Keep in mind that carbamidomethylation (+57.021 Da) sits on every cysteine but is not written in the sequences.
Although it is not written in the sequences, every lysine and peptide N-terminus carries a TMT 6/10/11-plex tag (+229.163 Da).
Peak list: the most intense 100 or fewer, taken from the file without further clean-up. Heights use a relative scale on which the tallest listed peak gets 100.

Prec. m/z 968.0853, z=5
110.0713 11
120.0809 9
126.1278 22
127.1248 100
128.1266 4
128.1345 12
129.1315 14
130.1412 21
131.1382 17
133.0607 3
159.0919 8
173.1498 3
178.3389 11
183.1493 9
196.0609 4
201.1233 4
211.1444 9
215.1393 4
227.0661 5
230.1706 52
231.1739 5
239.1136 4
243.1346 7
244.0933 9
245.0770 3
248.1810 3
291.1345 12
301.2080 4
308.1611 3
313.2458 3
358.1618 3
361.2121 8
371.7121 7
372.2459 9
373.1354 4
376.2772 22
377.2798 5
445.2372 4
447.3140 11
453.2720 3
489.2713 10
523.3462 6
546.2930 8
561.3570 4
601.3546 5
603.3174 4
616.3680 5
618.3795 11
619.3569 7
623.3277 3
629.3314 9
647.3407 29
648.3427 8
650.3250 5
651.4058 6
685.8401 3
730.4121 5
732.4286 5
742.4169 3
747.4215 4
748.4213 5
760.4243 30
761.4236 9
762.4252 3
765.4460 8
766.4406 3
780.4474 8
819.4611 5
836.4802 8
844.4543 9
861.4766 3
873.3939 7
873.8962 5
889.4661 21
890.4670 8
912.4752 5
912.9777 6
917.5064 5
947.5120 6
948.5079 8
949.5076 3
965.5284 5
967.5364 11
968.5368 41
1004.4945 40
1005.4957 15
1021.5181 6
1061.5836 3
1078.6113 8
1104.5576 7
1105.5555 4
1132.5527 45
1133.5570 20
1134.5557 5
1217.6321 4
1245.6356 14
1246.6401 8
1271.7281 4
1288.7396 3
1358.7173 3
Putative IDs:
1. AAPFNNWM[Oxidation]EGAMEDLQDTFIVHTIEEIQGLTTAHEQFK - 0.55
2. AAPFNNWMEGAM[Oxidation]EDLQDTFIVHTIEEIQGLTTAHEQFK - 0.35
The peaks do not settle the modification site.
Protein match: Alpha-actinin-1 (ACTN1, P12814); Neutral mass: 4835.390 Da
Ions assigned, taking the likeliest candidate:
- y1, 376.2772
- y2, 523.3462
- y3, 651.4058
- y4, 780.4474
- y5, 917.5064
- b1, 301.2080
- b2, 372.2459
- b4, 616.3680
- b5, 730.4121
- b6, 844.4543
- imm. H, 110.0713
- imm. F, 120.0809
- imm. W, 159.0919
- cleaved tag, 230.1706
- reporter, 126.1278
- reporter, 127.1248
- reporter, 128.1266
- reporter, 128.1345
- reporter, 129.1315
- reporter, 130.1412
- reporter, 131.1382
- cleaved tag iso1, 231.1739
- y1 iso1, 377.2798
Likely also present: IQGTLEDQIISANPLLEAFGNAK [z=3] - y2 447.3140, y3 561.3570, y4 618.3795, y5 765.4460, y6 836.4802, y7 965.5284, y8 1078.6113

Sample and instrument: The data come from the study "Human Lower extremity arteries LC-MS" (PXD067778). The sample comes from Homo sapiens. Enzymatic digestion was performed using trypsin. Mass spectrometer TripleTOF 5600, fragmentation HCD.